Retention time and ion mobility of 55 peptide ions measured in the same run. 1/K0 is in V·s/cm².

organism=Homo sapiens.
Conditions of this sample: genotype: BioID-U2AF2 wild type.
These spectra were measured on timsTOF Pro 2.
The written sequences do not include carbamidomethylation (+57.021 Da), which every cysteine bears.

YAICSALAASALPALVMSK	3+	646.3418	95.0	0.998
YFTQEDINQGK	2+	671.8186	42.4	0.978
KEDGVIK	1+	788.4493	62.0	1.148
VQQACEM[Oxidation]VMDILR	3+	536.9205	70.9	0.826
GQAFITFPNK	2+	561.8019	61.3	0.918
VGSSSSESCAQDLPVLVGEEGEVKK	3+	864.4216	62.0	1.094
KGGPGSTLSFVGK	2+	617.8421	43.4	0.958
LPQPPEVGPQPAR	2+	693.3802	54.2	0.991
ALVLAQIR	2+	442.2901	58.6	0.848
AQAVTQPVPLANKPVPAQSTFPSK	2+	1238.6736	59.6	1.336
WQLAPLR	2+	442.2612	62.0	0.828
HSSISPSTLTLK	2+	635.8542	46.5	0.965
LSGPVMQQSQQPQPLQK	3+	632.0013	51.6	0.904
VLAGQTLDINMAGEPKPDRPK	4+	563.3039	57.0	0.864
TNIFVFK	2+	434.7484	64.8	0.795
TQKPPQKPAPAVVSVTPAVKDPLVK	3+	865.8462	56.2	1.144
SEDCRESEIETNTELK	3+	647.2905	40.3	0.890
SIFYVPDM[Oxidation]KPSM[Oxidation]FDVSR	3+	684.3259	69.0	0.891
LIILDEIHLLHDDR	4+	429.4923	82.9	0.804
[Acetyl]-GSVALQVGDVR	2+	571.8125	68.4	0.931
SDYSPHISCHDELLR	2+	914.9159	49.4	1.146
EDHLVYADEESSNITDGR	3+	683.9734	52.3	0.926
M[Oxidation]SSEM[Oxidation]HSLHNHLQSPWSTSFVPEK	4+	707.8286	55.9	0.938
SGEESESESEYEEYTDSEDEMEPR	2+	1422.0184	59.6	1.317
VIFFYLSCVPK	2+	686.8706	87.2	1.016
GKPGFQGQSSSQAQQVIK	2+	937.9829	36.6	1.153
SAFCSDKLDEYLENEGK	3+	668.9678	64.7	0.932
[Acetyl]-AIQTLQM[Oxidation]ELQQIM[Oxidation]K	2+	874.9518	94.5	1.098
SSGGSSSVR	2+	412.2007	9.1	0.755
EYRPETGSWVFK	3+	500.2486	57.9	0.803
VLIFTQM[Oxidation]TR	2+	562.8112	56.9	0.922
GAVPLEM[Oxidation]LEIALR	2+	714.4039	86.8	1.010
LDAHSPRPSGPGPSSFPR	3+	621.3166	41.3	0.884
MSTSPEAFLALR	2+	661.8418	76.2	0.972
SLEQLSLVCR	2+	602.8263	62.4	0.931
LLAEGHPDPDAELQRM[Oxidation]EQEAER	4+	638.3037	53.2	0.973
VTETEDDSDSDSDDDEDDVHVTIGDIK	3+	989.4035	61.1	1.017
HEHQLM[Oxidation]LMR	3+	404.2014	29.6	0.791
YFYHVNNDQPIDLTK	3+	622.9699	60.4	0.865
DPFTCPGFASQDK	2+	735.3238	58.6	1.036
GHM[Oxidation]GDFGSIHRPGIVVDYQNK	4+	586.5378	50.2	0.892
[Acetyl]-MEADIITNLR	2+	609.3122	87.1	0.951
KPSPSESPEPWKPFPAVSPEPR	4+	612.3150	60.1	0.953
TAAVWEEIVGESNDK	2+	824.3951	74.7	1.064
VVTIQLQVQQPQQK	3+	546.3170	59.9	0.858
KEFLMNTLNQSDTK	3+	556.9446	52.0	0.851
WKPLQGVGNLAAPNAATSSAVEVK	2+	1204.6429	70.2	1.318
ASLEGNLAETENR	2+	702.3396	44.3	0.990
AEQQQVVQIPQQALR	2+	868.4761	60.5	1.096
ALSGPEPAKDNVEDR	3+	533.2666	32.9	0.838
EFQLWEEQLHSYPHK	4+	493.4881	62.7	0.798
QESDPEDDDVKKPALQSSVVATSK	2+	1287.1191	44.9	1.323
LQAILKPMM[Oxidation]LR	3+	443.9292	58.7	0.827
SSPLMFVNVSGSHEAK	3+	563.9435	60.2	0.871
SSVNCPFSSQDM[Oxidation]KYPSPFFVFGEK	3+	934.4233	84.9	0.998